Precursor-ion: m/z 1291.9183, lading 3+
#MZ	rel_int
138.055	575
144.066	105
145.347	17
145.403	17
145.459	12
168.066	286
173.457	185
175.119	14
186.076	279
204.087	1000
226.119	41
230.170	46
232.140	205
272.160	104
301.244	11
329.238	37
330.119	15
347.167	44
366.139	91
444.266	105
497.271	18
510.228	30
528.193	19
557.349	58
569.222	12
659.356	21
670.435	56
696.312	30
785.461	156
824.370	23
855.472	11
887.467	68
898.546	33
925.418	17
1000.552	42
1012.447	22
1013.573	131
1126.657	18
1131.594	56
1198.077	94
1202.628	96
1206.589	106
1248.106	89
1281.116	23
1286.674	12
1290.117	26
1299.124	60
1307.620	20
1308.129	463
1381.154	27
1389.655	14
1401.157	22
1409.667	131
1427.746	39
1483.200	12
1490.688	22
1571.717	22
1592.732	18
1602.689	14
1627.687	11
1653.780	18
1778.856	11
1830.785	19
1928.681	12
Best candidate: no peptide assigned
Observed mass: 3872.733 Da

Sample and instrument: organism=Homo sapiens. The sample: material: sperm from semen; clinical group: normal. The protein sample was treated with trypsin for digestion. MS/MS on Orbitrap Fusion, fragmentation by HCD.